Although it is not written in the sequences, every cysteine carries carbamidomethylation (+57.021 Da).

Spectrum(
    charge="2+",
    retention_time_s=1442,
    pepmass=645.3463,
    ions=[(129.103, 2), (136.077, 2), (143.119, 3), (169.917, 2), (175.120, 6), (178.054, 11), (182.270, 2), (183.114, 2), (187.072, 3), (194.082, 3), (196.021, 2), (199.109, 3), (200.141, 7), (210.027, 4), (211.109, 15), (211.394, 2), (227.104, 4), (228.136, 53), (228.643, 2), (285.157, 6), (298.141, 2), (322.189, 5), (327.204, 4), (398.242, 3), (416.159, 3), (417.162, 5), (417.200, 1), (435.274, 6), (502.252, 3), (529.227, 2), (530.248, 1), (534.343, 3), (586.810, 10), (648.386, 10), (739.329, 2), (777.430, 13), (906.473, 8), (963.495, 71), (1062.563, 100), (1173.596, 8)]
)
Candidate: VQVGEENVLFR (confident, 99%)
Formula: C57H92N16O18
Intensity explained: 84%
Measured neutral mass: 1288.678 Da
Order not shown by the fragments: V1-Q2
Peak labels: y9 = 1062.563, y8 = 963.495, b2 = 228.136, b2-NH3 = 211.109, y6 = 777.430, y10-H2O++ = 586.810, y5 = 648.386, y10-NH3 = 1173.596, y7 = 906.473, a2 = 200.141, y3 = 435.274, int QVG = 285.157, y1 = 175.120, y2 = 322.189, b3 = 327.204, y4 = 534.343, int GE = 187.072, b7-NH3 = 739.329

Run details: Species: Candidatus Kuenenia stuttgartensis. Digestion enzyme: trypsin. Mass spectrometer: Orbitrap Fusion. Fragmentation method: HCD.